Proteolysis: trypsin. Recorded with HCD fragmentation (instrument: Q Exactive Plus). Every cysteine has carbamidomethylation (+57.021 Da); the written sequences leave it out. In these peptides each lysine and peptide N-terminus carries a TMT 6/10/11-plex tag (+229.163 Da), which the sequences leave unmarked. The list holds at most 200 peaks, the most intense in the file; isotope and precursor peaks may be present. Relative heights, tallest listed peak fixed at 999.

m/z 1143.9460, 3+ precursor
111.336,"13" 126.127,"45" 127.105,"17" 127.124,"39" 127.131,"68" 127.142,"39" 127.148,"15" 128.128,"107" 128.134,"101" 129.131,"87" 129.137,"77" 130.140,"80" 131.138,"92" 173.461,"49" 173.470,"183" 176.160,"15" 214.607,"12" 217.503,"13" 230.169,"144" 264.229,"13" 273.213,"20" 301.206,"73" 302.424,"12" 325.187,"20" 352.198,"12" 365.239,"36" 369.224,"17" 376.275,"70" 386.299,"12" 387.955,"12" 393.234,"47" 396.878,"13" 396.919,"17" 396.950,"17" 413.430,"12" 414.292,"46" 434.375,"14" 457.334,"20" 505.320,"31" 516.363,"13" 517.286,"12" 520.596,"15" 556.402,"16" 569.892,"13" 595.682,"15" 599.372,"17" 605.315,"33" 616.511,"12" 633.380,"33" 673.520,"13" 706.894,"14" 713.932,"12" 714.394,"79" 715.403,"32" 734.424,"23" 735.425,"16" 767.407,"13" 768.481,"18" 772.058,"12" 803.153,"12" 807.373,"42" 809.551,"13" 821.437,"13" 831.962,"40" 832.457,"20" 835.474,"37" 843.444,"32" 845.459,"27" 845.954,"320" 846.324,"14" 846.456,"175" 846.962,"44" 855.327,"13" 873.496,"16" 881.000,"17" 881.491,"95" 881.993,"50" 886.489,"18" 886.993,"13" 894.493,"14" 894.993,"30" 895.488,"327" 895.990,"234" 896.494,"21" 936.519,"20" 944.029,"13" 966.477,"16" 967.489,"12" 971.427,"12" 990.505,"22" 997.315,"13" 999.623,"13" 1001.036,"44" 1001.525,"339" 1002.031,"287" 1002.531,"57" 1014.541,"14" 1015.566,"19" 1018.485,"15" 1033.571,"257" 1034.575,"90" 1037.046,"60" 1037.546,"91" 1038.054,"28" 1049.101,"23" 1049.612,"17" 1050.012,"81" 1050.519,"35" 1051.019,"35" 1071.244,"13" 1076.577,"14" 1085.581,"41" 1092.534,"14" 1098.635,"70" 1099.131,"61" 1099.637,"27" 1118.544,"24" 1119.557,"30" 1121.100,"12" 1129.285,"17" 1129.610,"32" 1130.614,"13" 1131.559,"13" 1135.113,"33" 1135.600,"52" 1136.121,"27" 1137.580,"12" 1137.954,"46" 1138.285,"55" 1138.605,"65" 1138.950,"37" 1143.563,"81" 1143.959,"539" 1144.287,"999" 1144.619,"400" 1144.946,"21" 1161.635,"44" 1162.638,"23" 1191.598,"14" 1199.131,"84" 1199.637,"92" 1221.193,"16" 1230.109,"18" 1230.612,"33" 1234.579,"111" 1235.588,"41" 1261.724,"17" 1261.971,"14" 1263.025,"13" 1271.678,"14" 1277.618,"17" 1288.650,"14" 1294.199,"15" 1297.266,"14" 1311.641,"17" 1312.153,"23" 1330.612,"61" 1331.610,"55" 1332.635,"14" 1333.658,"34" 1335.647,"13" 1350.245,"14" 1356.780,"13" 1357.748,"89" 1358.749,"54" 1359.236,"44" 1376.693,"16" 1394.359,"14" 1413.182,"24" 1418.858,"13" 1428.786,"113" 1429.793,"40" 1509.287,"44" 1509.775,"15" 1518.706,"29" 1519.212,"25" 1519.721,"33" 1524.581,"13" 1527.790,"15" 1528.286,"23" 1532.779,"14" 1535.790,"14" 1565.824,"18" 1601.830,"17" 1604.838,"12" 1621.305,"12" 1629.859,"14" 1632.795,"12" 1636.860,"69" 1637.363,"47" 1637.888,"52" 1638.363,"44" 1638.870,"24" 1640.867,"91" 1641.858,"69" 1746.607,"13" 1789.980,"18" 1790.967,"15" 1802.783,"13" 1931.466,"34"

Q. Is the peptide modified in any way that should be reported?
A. No.

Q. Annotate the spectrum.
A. y1 +K = 376.275, y2 +E = 505.320, y3 +Q = 633.380, y4 +T = 734.424, y5 +T = 835.474, y6 +T = 936.519, y7 +P = 1033.571, y7²⁺ = 517.286, y8 +Q = 1161.635, y10 +PV = 1357.748, y11 +A = 1428.786, y13 +PD = 1640.867, y15²⁺ +KV = 1049.101, y16²⁺ +V = 1098.635, y19²⁺ +FED = 1294.199, b1 +A = 301.206, b2 +I = 414.292, b4 +GQ = 599.372, b5 +D = 714.394, b6 +E = 843.444, b7 +F = 990.505, b8 +E = 1119.557, b9 +D = 1234.579, b10 +V = 1333.658, b11²⁺ +K = 845.954, b12 +V = 1789.980, b12²⁺ = 895.488, b13²⁺ +P = 944.029, b14²⁺ +D = 1001.525, b15²⁺ +A = 1037.046, b16²⁺ +P = 1085.581, b17²⁺ +V = 1135.113, b18²⁺ +Q = 1199.131, b24²⁺ = 1527.790, y7-H2O = 1015.566, b12-H2O²⁺ = 886.489, b16-H2O²⁺ = 1076.577, a1 = 273.213, a2 = 386.299, p-H2O³⁺ = 1137.954, internal-PVQ = 325.187, internal-VK = 457.334, internal-VKV = 556.402, whole tag = 230.169, reporter = 126.127, reporter = 127.124, reporter = 127.131, reporter = 128.128, reporter = 128.134, reporter = 129.131, reporter = 129.137, reporter = 130.140, reporter = 131.138, b5 13C = 715.403, y4 13C = 735.425, b11²⁺ 13C = 846.456, b11²⁺ 13C2 = 846.962, b12-H2O²⁺ 13C = 886.993, b12²⁺ 13C = 895.990, b12²⁺ 13C2 = 896.494, b14²⁺ 13C = 1002.031, b14²⁺ 13C2 = 1002.531, y7 13C = 1034.575, b15²⁺ 13C = 1037.546, b15²⁺ 13C2 = 1038.054, y15²⁺ 13C = 1049.612, y16²⁺ 13C = 1099.131, y16²⁺ 13C2 = 1099.637, p-H2O³⁺ 13C = 1138.285, y8 13C = 1162.638, b18²⁺ 13C = 1199.637, b9 13C = 1235.588, y10 13C = 1358.749, y11 13C = 1429.793, b24²⁺ 13C = 1528.286, y13 13C = 1641.858

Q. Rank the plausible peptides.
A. AIGQDEFEDVKVPDAPVQPTTTQEK
ID confidence: confident, 99%

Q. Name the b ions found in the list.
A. b1, b2, b4, b5, b6, b7, b8, b9, b10, b11, b12, b13, b14, b15, b16, b17, b18 and b24.